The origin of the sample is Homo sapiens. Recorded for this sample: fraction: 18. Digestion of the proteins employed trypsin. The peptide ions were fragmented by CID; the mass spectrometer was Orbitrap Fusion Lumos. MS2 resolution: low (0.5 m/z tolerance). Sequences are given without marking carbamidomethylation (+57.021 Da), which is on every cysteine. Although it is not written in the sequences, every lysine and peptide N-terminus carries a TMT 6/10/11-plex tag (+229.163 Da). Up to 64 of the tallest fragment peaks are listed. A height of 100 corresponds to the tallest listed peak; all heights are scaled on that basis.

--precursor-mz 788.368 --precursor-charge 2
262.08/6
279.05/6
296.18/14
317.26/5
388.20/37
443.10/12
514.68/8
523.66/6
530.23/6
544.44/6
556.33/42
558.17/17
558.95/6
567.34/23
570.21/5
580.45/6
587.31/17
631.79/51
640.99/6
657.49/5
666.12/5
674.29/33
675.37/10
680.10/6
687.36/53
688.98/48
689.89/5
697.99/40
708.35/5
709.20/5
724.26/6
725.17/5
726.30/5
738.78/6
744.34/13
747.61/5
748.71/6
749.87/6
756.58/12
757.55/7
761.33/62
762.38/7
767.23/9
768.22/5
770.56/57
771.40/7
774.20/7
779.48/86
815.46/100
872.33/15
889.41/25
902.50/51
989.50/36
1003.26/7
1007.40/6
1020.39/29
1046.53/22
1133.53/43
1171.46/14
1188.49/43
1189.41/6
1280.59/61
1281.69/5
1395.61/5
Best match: SAPAMQSSGSFNY (prob. 0.99)
Molecular formula: C65[13C]4H103N16[15N]O23S
Theoretical neutral mass: 1574.7238 Da
Matched intensity: 67%
Bonds covered: 10 of 12
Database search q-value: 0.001
Protein: Palladin (PALLD, Q8WX93)
Location: 719-731
Stretches of unproven order: P3-A4, N12-Y13
Fragment annotation: y(2)-NH3 (279.05) | y(2) (296.18) | b(1) (317.26) | b(2) (388.20) | y(3) (443.10) | y(4) (530.23) | b(4) (556.33) | y(5)-NH3 (570.21) | y(5) (587.31) | y(6) (674.29) | y(6) isotope (675.37) | b(5) (687.36) | y(7)-NH3 (744.34) | y(7) (761.33) | y(7) isotope (762.38) | parent-H2O++ (779.48) | b(6) (815.46) | y(8)-NH3 (872.33) | y(8) (889.41) | b(7) (902.50) | b(8) (989.50) | y(9) (1020.39) | b(9) (1046.53) | b(10) (1133.53) | y(11)-NH3 (1171.46) | y(11) (1188.49) | y(11) isotope (1189.41) | b(11) (1280.59) | b(11) isotope (1281.69)